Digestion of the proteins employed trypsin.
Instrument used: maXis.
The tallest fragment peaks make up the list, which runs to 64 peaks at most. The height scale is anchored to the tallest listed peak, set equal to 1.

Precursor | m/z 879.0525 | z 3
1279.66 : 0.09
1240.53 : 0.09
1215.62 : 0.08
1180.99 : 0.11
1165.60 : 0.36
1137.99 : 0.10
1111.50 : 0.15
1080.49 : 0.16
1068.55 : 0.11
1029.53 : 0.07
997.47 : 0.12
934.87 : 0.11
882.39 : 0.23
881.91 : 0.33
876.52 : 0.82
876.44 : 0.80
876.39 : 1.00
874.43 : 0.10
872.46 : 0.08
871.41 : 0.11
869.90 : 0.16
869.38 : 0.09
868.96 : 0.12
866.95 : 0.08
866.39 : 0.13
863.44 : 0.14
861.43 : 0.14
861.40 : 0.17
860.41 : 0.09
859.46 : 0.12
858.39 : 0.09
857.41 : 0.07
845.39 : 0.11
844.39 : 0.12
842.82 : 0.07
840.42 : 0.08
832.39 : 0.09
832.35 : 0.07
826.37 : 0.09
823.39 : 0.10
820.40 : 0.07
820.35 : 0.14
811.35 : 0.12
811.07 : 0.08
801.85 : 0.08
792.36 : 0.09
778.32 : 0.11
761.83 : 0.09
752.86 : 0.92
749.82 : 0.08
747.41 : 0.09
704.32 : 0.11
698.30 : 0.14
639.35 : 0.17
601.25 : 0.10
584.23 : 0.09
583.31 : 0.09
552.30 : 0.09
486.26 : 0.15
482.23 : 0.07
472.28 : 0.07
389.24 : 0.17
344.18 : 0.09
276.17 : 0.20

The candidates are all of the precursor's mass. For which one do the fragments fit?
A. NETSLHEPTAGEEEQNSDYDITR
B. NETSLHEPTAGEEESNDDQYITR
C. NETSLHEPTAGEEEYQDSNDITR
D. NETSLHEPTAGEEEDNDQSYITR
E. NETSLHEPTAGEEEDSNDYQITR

It is D, NETSLHEPTAGEEEDNDQSYITR.

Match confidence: very high, 99%
Peak annotations:
276.17 y_2
389.24 y_3
552.30 y_4
639.35 y_5
698.30 b_13^2+
749.82 y_12^2+
778.32 y_13^2+
811.35 b_7
820.35 b_15^2+
934.87 b_17^2+
1080.49 b_10
1111.50 y_9
1240.53 y_10